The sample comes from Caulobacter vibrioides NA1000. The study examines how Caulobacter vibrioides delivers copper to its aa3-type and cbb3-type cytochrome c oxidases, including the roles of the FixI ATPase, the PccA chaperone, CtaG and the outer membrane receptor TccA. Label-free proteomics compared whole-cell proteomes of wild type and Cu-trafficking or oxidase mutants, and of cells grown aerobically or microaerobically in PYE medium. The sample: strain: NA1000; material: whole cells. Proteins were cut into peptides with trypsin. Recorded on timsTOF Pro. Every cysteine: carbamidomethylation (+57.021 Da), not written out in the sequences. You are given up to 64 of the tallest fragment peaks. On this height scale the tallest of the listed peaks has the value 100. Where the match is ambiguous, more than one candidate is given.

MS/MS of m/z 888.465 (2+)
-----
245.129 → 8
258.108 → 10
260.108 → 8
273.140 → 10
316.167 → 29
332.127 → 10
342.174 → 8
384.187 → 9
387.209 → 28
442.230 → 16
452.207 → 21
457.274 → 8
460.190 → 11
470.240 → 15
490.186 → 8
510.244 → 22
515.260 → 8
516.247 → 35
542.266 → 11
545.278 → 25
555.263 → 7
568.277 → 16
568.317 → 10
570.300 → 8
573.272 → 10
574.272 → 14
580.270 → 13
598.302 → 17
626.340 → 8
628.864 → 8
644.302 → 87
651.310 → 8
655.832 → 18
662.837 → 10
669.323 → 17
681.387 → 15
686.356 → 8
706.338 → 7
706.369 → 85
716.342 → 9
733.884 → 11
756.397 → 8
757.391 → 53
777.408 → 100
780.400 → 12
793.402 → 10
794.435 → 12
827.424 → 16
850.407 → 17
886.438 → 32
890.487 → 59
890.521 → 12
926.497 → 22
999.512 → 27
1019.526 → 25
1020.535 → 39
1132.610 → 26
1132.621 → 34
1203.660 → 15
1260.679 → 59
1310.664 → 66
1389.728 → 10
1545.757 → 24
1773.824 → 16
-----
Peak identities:
ion	m/z
y4	510.244
y6 +PV	706.369
y7 +A	777.408
y8 +I	890.487
y9 +E	1019.526
y10 +I	1132.621
y11 +A	1203.660
y12 +G	1260.679
y13 +E	1389.728
b3 +ALM	316.167
b4 +A	387.209
b5 +E	516.247
b6 +G	573.272
b7 +A	644.302
b8 +I	757.391
b9 +E	886.438
b10 +I	999.512
y13-18(2+)	686.356
b6-18	555.263
a6	545.278
AEG internal	258.108
MAE internal	332.127
Candidate: ALMAEGAIEIAPVGFMR (firm, 99%)
PTMs: none | Formula: C79H130N20O22S2 | Theoretical neutral mass: 1774.9110 Da | Backbone bonds with an ion: 10 of 16 | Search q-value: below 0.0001 | Source protein: PhoH-like protein (CCNA_02727, A0A0H3C9V0) | Residues the ladder does not order: A1-M3, P12-V13, G14-R17